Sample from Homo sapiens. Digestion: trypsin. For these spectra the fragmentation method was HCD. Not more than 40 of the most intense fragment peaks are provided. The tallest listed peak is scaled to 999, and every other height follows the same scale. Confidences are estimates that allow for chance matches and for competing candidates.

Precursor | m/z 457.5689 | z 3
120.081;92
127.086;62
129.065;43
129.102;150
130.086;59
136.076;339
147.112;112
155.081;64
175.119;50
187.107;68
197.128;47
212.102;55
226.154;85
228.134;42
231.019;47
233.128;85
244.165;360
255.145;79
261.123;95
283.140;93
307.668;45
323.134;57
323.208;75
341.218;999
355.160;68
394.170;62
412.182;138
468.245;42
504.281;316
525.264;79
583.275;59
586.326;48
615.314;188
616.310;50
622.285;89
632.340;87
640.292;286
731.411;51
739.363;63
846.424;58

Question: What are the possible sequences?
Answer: GPGAELDVQYPPK (confidence 99%)

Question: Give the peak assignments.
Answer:
127.086  a2+
129.065  internal GA
129.102  y1-H2O+
130.086  y1-NH3+
136.076  immonium Y
147.112  y1+
155.081  b2+
212.102  b3+
226.154  y2-H2O+
228.134  internal VQ
233.128  internal YP-CO
244.165  y2+
255.145  a4+
261.123  internal YP
283.140  b4+
323.208  y3-H2O+
341.218  y3+
355.160  internal PGAE
394.170  b5-H2O+
412.182  b5+
468.245  internal PGAEL
504.281  y4+
525.264  b6+
583.275  internal PGAELD
615.314  y5-NH3+
622.285  b7-H2O+
632.340  y5+
640.292  b7+
731.411  y6+
739.363  b8+

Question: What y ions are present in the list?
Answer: y1, y2, y3, y4, y5 and y6.